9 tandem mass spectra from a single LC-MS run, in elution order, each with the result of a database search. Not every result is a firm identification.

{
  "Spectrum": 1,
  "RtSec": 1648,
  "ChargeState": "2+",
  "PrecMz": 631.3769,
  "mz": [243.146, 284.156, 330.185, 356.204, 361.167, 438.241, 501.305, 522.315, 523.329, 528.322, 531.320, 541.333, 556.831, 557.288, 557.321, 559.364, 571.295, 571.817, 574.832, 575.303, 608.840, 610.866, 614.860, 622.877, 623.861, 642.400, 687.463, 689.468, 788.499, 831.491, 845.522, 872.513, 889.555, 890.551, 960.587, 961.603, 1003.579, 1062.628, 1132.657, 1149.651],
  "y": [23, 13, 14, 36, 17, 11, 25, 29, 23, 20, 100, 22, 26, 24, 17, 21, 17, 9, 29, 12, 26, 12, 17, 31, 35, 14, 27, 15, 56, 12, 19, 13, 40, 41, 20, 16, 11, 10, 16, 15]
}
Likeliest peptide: ISTATTGTILRK
Certainty: secure, 99%
Elemental formula: C54H100N16O18 | Theoretical neutral mass: 1260.7402 Da
Annotation:
687.463: y6
788.499: y7
889.555: y8
960.587: y9
531.320: y10++
574.832: y11++
575.303: b6
872.513: y8-NH3
522.315: y10-H2O++
284.156: b3-H2O
557.288: b6-H2O
890.551: y8 13C

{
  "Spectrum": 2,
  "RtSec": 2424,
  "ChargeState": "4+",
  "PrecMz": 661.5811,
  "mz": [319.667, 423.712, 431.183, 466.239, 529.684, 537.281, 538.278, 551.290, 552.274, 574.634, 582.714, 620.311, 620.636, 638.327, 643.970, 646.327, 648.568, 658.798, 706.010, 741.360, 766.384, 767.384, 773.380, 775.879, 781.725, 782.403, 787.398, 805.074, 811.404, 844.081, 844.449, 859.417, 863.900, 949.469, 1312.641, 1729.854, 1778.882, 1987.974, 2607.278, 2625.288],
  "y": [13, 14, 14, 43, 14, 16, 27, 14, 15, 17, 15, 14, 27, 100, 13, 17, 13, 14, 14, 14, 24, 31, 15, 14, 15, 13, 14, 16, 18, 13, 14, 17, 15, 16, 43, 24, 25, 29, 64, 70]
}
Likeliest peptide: NTALQHSQAVNKEWGNVQTAYQR
Certainty: probable, 90%
Elemental formula: C113H175N37O37 | Theoretical neutral mass: 2642.2950 Da
Annotation:
466.239: y3
537.281: y4
638.327: y5
319.667: y5++
766.384: y6
706.010: y18+++
1778.882: b16
620.311: y5-H2O
1987.974: b18-H2O

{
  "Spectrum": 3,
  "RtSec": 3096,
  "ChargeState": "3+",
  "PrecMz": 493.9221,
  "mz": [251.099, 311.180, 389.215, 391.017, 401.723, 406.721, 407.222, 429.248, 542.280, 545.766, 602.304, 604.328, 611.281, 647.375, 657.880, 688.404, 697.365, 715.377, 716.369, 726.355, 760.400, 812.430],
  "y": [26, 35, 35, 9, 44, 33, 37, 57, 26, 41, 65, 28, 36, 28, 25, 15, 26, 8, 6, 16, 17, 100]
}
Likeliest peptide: YLIYDPYKNYK
Certainty: probable, 90%
Elemental formula: C73H102N14O19 | Theoretical neutral mass: 1478.7446 Da
Annotation:
715.377: y5
812.430: y6
406.721: y6++
545.766: y8++
602.304: y9++
389.215: internal PYK

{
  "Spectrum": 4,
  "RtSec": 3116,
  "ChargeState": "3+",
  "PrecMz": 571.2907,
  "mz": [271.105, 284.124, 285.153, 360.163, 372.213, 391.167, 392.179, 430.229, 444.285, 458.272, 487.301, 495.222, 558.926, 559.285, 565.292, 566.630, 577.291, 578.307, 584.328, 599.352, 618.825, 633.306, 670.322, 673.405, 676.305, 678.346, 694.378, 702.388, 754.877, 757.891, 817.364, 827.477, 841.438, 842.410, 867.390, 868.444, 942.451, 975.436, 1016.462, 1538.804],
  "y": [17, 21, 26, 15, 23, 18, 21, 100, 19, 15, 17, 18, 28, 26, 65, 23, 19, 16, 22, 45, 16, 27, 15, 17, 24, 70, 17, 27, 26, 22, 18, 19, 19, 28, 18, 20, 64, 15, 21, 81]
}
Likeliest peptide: ERTVLGNTYTFPDAK
Certainty: probable, 90%
Elemental formula: C76H118N20O25 | Theoretical neutral mass: 1710.8577 Da
Annotation:
430.229: y4
577.291: y5
678.346: y6
942.451: y8
599.352: b5
559.285: y5-H2O
633.306: b11-NH3++
565.292: p-H2O+++
284.124: internal PDA
285.153: internal LGN

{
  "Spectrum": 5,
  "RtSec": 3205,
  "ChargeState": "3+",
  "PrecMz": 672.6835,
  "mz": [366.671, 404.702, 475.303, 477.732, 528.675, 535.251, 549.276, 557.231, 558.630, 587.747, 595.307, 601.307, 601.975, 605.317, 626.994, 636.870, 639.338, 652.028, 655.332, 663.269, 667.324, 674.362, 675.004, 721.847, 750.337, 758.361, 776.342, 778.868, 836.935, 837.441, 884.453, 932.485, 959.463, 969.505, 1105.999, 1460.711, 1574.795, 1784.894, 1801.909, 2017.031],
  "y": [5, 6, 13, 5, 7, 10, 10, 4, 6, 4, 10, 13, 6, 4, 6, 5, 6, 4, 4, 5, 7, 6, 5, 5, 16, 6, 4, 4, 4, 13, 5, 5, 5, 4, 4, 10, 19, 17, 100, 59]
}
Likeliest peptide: TIEVIDHYIVENDKTAR
Certainty: probable, 90%
Elemental formula: C88H142N24O30 | Theoretical neutral mass: 2015.0324 Da
Annotation:
475.303: y4
932.485: y8
1460.711: y12
836.935: y14++
1801.909: y15
601.307: y15+++
721.847: y12-H2O++
1784.894: y15-NH3

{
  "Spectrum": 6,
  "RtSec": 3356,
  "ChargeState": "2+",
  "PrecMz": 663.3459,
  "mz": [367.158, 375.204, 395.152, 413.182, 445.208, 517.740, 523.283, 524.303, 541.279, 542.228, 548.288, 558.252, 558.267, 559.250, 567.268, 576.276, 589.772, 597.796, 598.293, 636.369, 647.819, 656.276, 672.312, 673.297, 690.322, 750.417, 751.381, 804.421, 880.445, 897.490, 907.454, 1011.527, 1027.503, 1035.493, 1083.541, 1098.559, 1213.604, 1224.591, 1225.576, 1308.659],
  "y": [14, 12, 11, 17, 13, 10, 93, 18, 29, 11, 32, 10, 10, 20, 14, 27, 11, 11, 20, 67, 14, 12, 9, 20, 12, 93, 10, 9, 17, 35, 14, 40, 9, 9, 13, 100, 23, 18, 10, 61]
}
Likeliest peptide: LNSNFNLYNVK
Certainty: secure, 99%
Elemental formula: C60H92N16O18 | Theoretical neutral mass: 1324.6776 Da
Annotation:
523.283: y4
636.369: y5
750.417: y6
897.490: y7
1011.527: y8
1098.559: y9
576.276: b5
690.322: b6
880.445: y7-NH3
541.279: y9-NH3++
597.796: y10-H2O++
598.293: y10-NH3++
558.267: b5-H2O
559.250: b5-NH3
672.312: b6-H2O
673.297: b6-NH3
375.204: internal FNL

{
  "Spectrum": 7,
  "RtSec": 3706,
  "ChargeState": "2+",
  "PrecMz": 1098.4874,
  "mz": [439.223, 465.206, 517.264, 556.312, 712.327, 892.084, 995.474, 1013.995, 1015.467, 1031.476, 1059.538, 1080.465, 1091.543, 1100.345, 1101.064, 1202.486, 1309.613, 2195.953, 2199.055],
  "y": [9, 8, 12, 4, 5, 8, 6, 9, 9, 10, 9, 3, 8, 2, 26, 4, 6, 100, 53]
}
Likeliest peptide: GGTGAIVEYFGEGATSM[Oxidation]SC[Carbamidomethyl]TGK
Certainty: uncertain, 60%
Annotation:
465.206: y4
556.312: b7
995.474: b10
1309.613: b14
1080.465: y11-CH4SO
439.223: b6-H2O
2195.953: p

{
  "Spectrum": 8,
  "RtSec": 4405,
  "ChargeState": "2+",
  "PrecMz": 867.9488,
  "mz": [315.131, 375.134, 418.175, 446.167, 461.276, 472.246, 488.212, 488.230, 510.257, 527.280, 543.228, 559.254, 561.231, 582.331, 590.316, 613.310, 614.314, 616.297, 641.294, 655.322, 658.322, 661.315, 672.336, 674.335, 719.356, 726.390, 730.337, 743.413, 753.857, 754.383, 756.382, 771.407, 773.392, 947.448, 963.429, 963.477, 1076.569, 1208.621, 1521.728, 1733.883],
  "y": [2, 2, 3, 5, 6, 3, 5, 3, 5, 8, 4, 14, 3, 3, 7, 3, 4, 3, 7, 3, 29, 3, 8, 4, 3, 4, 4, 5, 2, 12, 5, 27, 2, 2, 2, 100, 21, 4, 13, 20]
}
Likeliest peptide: LVAENMIPFEEINSK with an M+1 precursor
Certainty: probable, 90%
Elemental formula: C77H124N18O25S | Theoretical neutral mass: 1732.8706 Da
Annotation:
461.276: y4
590.316: y5
719.356: y6
963.477: y8
1076.569: y9
661.315: y11++
1521.728: y13
527.280: b5
658.322: b6
771.407: b7
510.257: b5-NH3
641.294: b6-NH3
754.383: b7-NH3
743.413: a7
1733.883: p
315.131: internal AEN
375.134: internal ENM
446.167: internal AENM
616.297: internal PFEEI
730.337: internal PFEEIN

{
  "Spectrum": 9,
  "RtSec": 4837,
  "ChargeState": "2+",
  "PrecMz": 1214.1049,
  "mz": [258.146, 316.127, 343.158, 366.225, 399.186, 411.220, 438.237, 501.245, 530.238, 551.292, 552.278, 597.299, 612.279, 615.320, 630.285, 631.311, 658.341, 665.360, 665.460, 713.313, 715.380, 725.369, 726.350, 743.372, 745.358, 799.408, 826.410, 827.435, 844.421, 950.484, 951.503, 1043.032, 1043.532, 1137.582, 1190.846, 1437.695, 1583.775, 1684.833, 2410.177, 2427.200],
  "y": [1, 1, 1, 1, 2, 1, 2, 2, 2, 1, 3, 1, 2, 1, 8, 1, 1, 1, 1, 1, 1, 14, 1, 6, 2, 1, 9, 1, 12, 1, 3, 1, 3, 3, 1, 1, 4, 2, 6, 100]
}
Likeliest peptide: GGVEWTITPTTFWTNAINYQK
Certainty: probable, 90%
Elemental formula: C113H163N27O33 | Theoretical neutral mass: 2426.1907 Da
Annotation:
438.237: y3
552.278: y4
665.360: y5
951.503: y8
1137.582: y9
1583.775: y13
1684.833: y14
1043.032: y17++
343.158: b4
630.285: b6
743.372: b7
844.421: b8
258.146: y2-NH3
612.279: b6-H2O
725.369: b7-H2O
826.410: b8-H2O
715.380: a7
2427.200: p

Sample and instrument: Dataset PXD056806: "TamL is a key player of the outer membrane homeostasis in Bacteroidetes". The sample derives from Flavobacterium johnsoniae. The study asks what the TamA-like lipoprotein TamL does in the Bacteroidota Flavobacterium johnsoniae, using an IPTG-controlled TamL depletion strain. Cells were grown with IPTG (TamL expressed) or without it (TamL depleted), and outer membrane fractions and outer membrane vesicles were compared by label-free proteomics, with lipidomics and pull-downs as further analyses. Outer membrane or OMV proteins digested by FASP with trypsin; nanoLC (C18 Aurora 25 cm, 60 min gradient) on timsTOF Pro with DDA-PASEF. The sample: medium: CYE medium. The proteins were cleaved with trypsin. Instrument of acquisition: timsTOF Pro.